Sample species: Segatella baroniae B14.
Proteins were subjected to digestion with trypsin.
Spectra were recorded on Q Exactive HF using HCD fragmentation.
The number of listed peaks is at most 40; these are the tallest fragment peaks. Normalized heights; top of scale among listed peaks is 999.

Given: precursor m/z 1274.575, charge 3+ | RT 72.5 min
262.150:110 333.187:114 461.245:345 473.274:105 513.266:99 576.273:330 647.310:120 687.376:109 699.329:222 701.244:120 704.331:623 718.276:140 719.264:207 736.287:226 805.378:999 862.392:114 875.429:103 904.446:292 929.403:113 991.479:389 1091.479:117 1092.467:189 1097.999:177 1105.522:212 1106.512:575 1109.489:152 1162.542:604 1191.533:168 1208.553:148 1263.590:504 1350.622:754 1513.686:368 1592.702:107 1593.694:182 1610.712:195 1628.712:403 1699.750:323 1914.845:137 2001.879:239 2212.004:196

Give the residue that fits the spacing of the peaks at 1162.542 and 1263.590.
Gap 101.048: threonine (T), residue mass 101.048.

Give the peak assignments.
262.150 (y2), 333.187 (y3), 461.245 (y4), 576.273 (y5), 647.310 (y6), 704.331 (y7), 805.378 (y8), 904.446 (y9), 991.479 (y10), 1105.522 (y11), 1162.542 (y12), 1263.590 (y13), 1350.622 (y14), 1513.686 (y15), 1628.712 (y16), 1699.750 (y17), 1914.845 (y19), 2001.879 (y20), 2212.004 (y22), 1106.512 (y22^2), 736.287 (b7), 1109.489 (b10), 1208.553 (b11), 1610.712 (b15), 1097.999 (y22-NH3^2), 718.276 (b7-H2O), 719.264 (b7-NH3), 929.403 (b9-NH3), 1091.479 (b10-H2O), 1092.467 (b10-NH3), 1191.533 (b11-NH3), 1592.702 (b15-H2O), 1593.694 (b15-NH3), 473.274 (internal PLYV), 513.266 (internal PISSQ)

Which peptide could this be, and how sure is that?
SFDGNNTPLYVVDGMPISSQADYSTGNSVTGADQASR [99%]

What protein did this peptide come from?
Putative membrane protein (PBR_2390, D8DUB4), residues 169 to 205.

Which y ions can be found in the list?
y2, y3, y4, y5, y6, y7, y8, y9, y10, y11, y12, y13, y14, y15, y16, y17, y19, y20 and y22.

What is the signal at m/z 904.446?
Identity of m/z 904.446: y9 - the last 9 residues (VTGADQASR), charge 1+.

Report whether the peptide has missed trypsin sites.
None were missed.